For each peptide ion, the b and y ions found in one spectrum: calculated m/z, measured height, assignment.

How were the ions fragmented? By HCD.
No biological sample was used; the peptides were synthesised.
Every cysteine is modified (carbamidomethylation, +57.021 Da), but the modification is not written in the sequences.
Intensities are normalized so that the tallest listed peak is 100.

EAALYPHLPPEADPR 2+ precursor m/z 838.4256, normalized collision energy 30
175.119	6	y1
201.087	1	b2
272.124	8	b3
272.172	100	y2
385.208	7	b4
516.267	1	y9²⁺
548.271	3	b5
564.793	3	y10²⁺
781.384	25	y7
782.383	10	b7
894.468	5	y8
895.467	16	b8
1031.527	2	y9
1128.580	22	y10
1291.643	2	y11
1404.679	16	b13

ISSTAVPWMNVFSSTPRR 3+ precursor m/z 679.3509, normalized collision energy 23
175.119	1	y1
201.123	12	b2
288.155	1	b3
389.203	1	b4
460.240	6	b5
559.309	9	b6
656.361	1	b7
690.846	1	y11²⁺
739.372	100	y12²⁺
788.906	25	y13²⁺
824.425	14	y14²⁺
874.949	10	y15²⁺
918.465	36	y16²⁺
961.981	20	y17²⁺

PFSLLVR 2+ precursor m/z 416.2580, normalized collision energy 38
175.119	61	y1
245.128	15	b2
274.187	8	y2
332.160	7	b3
387.271	13	y3
500.355	14	y4
587.388	100	y5
734.456	90	y6

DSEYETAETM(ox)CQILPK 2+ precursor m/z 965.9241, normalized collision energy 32
147.113	13	y1
203.066	9	b2
244.166	100	y2
332.109	35	b3
357.250	32	y3
470.334	3	y4
495.172	11	b4
598.392	3	y5
624.215	5	b5
725.262	2	b6
758.423	7	y6
796.300	3	b7
905.458	11	y7
925.342	2	b8
1006.506	17	y8
1135.549	22	y9
1206.586	16	y10
1307.633	23	y11
1436.676	12	y12